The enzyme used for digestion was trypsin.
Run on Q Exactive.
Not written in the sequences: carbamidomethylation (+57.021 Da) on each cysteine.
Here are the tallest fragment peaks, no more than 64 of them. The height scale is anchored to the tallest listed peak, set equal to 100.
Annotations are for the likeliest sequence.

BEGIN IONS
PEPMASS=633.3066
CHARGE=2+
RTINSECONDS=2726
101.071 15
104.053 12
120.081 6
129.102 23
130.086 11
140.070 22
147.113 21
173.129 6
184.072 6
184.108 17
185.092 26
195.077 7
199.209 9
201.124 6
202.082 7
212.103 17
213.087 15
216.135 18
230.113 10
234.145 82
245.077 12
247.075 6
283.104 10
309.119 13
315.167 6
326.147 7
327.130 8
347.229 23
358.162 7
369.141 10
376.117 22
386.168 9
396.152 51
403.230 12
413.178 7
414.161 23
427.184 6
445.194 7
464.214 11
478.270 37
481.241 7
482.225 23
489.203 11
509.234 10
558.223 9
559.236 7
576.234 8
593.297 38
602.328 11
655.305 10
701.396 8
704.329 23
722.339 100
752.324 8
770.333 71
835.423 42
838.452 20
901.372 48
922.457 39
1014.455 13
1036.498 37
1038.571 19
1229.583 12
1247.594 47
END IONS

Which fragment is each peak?
y1+ +K = 147.113, y2+ +S = 234.145, y3+ +I = 347.229, y4+ +M = 478.270, y5+ +D = 593.297, y6+ +E = 722.339, y7+ +I = 835.423, y8+ +S = 922.457, y9+ +N = 1036.498, b2+ +QT = 230.113, y1-H2O+ = 129.102, y1-NH3+ = 130.086, y2-H2O+ = 216.135, y6-H2O+ = 704.329, b2-H2O+ = 212.103, b2-NH3+ = 213.087, b3-H2O+ = 326.147, b3-NH3+ = 327.130, b4-H2O+ = 413.178, b4-NH3+ = 414.161, b6-H2O+ = 655.305, b7-H2O+ = 770.333, b8-H2O+ = 901.372, b9-H2O+ = 1014.455, a1+ = 101.071, internal-SI-CO = 173.129, internal-NS-H2O = 184.072, internal-SI = 201.124, internal-NS = 202.082, internal-ED = 245.077, internal-DM = 247.075, internal-NSI = 315.167, internal-IED = 358.162, internal-EDM = 376.117, internal-SIED = 445.194, internal-IEDM = 489.203, imm. M = 104.053

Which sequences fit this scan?
1. QTNSIEDMISK - very high, 99%
Looks chimeric with: KSQVFSTAADGQTAVSIHVLQGER/4 at m/z 633.08, with y5+ = 602.328, y6+ = 701.396, y7+ = 838.452, y9+ = 1038.571